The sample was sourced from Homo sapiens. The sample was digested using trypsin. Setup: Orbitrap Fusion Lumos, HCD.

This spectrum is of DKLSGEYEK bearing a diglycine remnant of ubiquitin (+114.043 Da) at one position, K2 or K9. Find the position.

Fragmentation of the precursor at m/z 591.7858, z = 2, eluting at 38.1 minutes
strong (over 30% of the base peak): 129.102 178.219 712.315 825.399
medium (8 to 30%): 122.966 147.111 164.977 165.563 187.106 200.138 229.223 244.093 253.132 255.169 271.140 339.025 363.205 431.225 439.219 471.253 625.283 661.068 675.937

Take y5 at 625.283, y6 at 712.315 and y7 at 825.399: this evidence fits K2 and not K9. It sits on K2: DK(gg)LSGEYEK.

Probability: 99%
Annotated peaks: y7 at 825.399, y1-H2O at 129.102, y6 at 712.315, y5 at 625.283, b3 at 471.253, y3 at 439.219, y1 at 147.111